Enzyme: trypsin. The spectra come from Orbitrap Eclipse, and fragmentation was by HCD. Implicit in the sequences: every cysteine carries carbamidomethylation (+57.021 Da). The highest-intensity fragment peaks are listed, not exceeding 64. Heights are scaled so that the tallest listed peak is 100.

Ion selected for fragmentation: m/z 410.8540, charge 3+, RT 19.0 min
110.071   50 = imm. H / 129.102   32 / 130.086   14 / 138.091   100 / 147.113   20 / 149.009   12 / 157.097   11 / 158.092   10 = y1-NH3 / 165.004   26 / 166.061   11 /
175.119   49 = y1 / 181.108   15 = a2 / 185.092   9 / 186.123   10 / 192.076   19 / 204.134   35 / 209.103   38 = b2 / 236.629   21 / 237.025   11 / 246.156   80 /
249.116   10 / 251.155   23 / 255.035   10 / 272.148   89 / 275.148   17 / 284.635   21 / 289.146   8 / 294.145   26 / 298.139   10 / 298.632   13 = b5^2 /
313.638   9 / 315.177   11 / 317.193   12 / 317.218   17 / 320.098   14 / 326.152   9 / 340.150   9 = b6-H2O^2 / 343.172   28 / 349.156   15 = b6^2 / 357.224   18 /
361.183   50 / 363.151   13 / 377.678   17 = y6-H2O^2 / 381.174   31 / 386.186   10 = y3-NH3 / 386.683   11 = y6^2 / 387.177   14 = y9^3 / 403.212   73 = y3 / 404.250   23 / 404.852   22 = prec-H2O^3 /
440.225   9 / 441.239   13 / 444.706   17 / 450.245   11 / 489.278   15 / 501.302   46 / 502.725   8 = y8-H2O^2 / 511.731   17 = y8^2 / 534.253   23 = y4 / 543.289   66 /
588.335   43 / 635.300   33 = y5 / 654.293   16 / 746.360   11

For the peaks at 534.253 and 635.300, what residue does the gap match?
The match is threonine (T): gap 101.047, residue mass 101.048.

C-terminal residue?
The residue is arginine (R).

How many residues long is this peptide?
The peptide has 10 residues.

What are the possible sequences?
* AHYSHTMPMR | confident